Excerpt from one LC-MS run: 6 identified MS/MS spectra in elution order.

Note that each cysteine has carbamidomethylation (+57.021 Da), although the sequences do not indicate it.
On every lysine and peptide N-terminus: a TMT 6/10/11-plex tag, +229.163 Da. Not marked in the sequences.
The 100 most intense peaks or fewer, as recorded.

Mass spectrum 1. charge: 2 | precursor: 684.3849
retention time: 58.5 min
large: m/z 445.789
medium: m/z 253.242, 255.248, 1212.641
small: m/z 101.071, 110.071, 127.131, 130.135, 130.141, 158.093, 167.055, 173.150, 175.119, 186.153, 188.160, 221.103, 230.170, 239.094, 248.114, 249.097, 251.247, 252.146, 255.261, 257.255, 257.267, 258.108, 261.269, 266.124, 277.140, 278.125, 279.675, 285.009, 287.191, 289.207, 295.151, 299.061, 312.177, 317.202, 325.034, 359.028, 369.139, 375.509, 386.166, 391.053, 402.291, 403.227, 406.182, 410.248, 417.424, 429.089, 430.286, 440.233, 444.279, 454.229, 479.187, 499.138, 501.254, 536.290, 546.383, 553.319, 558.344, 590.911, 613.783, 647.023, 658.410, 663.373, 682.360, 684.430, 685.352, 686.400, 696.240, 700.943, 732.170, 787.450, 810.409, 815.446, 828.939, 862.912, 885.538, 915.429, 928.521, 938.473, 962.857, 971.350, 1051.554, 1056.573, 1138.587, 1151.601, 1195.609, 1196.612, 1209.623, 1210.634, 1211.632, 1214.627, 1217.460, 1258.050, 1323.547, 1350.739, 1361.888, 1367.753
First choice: SIQQELQHR
Match confidence: 0.90
Precursor error: +2.4 ppm; Bond coverage: 8 of 8
Peaks accounted for: 1367.75 -> precursor; 175.12 -> y1; 230.17 -> intact tag; 815.45 -> b5; 110.07 -> imm(H); 317.20 -> b1; 127.13 -> reporter; 295.15 -> y2-NH3; 558.34 -> b3; 686.40 -> b4; 130.14 -> reporter; 430.29 -> b2; 553.32 -> y4; 787.45 -> a5; 928.52 -> b6; 312.18 -> y2; 130.14 -> reporter; 938.47 -> y7; 158.09 -> y1-NH3; 289.21 -> a1; 402.29 -> a2; 1051.55 -> y8; 101.07 -> imm(Q); 658.41 -> a4; 440.23 -> y3; 682.36 -> y5; 536.29 -> y4-NH3

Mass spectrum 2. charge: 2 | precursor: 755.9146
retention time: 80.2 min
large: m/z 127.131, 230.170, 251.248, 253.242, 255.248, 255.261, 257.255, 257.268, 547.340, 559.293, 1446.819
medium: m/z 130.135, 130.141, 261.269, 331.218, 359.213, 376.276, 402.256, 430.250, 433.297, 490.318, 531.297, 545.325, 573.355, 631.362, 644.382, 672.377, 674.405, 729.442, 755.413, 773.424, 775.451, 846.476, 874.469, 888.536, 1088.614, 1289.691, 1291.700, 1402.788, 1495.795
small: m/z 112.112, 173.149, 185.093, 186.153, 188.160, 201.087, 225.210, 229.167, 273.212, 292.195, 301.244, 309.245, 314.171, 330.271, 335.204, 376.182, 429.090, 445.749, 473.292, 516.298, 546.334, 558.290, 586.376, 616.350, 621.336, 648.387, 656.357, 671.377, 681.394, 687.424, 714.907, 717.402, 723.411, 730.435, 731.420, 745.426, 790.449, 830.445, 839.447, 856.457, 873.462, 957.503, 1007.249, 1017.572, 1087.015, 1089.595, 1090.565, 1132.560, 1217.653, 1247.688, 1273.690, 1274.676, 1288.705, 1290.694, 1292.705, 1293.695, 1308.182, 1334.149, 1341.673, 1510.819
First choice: EAEITTM[Oxidation]GGK
Match confidence: 0.99
Precursor error: +2.1 ppm; Bond coverage: 9 of 9; Protein's organism: Cyprinodon variegatus
Peaks accounted for: 559.29 -> b3; 230.17 -> intact tag; 127.13 -> reporter; 359.21 -> b1; 644.38 -> a4; 672.38 -> b4; 490.32 -> y3; 775.45 -> y6-CH4SO; 531.30 -> a3; 130.14 -> reporter; 430.25 -> b2; 331.22 -> a1; 773.42 -> b5; 130.14 -> reporter; 674.41 -> y5-CH4SO; 573.36 -> y4-CH4SO; 888.54 -> y7-CH4SO; 376.28 -> y1; 874.47 -> b6; 846.48 -> a6; 402.26 -> a2; 433.30 -> y2; 1088.61 -> y9-CH4SO; 856.46 -> b6-H2O; 1017.57 -> y8-CH4SO; 473.29 -> y3-NH3; 1510.82 -> precursor; 957.50 -> b7-CH4SO; 839.45 -> y6; 745.43 -> a5; 314.17 -> int(AEI)

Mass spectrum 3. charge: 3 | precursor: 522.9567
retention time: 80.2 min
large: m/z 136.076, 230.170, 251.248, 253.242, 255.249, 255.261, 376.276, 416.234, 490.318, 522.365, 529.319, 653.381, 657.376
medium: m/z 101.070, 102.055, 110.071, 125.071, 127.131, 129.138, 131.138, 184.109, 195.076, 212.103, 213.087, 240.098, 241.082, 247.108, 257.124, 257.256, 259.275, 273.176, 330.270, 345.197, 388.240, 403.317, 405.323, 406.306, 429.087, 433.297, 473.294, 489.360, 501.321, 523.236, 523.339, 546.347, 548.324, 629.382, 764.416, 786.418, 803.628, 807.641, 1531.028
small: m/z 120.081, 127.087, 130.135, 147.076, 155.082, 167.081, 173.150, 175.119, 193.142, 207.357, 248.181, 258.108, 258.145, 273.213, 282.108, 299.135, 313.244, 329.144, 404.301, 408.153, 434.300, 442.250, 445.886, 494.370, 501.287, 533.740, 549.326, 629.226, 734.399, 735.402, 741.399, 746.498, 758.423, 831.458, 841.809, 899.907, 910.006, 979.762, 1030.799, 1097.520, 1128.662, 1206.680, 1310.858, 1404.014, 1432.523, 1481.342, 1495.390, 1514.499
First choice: DALQEQYNK
Match confidence: 0.99
Precursor error: +1.8 ppm; Bond coverage: 8 of 8; Protein's organism: Cyprinodon variegatus
Peaks accounted for: 416.23 -> b2; 529.32 -> b3; 230.17 -> intact tag; 490.32 -> y2; 376.28 -> y1; 136.08 -> imm(Y); 653.38 -> y3; 657.38 -> b4; 345.20 -> b1; 101.07 -> imm(Q); 388.24 -> a2; 131.14 -> reporter; 129.14 -> reporter; 127.13 -> reporter; 501.32 -> a3; 786.42 -> b5; 629.38 -> a4; 764.42 -> y4-NH3; 102.06 -> imm(E); 473.29 -> y2-NH3; 130.14 -> reporter; 758.42 -> a5

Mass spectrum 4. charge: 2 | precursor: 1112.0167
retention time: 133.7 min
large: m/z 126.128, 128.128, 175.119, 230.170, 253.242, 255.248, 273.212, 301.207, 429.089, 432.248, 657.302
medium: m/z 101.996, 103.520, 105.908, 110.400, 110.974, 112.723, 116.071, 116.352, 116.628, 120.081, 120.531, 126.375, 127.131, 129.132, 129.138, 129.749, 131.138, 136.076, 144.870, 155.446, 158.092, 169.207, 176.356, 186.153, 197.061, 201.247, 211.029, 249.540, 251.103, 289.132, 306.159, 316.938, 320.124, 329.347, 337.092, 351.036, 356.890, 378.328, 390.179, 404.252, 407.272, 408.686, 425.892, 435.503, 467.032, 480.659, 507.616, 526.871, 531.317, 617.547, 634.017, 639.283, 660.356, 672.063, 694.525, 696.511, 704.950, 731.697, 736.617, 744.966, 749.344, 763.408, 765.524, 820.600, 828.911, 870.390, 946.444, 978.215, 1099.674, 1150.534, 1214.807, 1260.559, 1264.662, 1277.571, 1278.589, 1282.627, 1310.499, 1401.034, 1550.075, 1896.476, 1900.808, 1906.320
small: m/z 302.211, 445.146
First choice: AMVEGNDFGLSTDSYTMR
Match confidence: 0.99
Precursor error: +0.1 ppm; Bond coverage: 9 of 17; Protein's organism: Cyprinodon variegatus
Peaks accounted for: 128.13 -> reporter; 301.21 -> b1; 657.30 -> y5; 230.17 -> intact tag; 432.25 -> b2; 126.13 -> reporter; 273.21 -> a1; 175.12 -> y1; 1277.57 -> y11; 660.36 -> b4; 531.32 -> b3; 946.44 -> b7; 404.25 -> a2; 127.13 -> reporter; 1150.53 -> b9; 129.13 -> reporter; 251.10 -> int(SY); 158.09 -> y1-NH3; 1260.56 -> y11-NH3; 120.08 -> imm(F); 390.18 -> y3-NH3; 289.13 -> y2-NH3; 306.16 -> y2; 129.14 -> reporter; 131.14 -> reporter; 320.12 -> int(DFG); 136.08 -> imm(Y); 302.21 -> b1 M+1

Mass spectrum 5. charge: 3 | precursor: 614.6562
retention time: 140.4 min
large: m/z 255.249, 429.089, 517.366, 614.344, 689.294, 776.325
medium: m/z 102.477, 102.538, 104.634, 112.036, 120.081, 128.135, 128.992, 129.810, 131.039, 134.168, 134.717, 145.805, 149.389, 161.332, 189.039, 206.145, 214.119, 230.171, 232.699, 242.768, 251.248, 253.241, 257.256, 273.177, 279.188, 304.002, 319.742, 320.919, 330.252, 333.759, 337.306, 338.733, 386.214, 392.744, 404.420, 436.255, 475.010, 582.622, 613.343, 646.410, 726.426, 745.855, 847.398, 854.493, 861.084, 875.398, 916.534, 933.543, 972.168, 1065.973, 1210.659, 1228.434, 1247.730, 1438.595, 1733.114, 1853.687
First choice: DNDDSVIQLLNPNR
Match confidence: 0.90
Precursor error: -0.8 ppm; Bond coverage: 6 of 13
Peaks accounted for: 689.29 -> b4; 776.33 -> b5; 230.17 -> intact tag; 726.43 -> y6; 875.40 -> b6; 847.40 -> a6; 854.49 -> y7; 386.21 -> y3; 128.14 -> reporter

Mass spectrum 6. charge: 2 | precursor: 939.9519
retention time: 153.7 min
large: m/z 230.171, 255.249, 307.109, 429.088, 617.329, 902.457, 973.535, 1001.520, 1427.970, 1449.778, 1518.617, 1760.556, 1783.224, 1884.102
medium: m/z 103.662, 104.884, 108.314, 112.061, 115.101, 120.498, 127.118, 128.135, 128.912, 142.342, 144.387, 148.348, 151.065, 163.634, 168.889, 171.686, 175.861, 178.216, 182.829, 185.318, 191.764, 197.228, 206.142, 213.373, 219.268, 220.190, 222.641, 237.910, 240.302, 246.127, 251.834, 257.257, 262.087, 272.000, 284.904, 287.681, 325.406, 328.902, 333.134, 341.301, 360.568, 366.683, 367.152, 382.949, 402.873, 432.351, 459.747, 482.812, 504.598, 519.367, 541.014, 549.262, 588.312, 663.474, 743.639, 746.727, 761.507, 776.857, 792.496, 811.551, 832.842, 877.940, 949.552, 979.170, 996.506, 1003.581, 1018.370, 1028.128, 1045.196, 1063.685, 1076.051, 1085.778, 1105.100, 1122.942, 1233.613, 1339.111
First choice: VQCIDGVMELPTCQ
Match confidence: 0.90
Precursor error: +0.2 ppm; Bond coverage: 4 of 13
Peaks accounted for: 230.17 -> intact tag; 617.33 -> b3; 1001.52 -> b7; 902.46 -> b6; 973.54 -> a7; 307.11 -> y2; 128.14 -> reporter; 127.12 -> reporter

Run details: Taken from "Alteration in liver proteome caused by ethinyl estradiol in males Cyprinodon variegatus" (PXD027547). Biological source: Cyprinodon variegatus. Conditions of this sample: run type: fraction series; material: liver; sex: male; TMT mix: 5 ethinyl estradiol 100 ng/L pools and 5 solvent control (DMSO) pools; time: 7 days exposure. Digestion was done with trypsin. Measurements were performed with LTQ Orbitrap Elite as the instrument.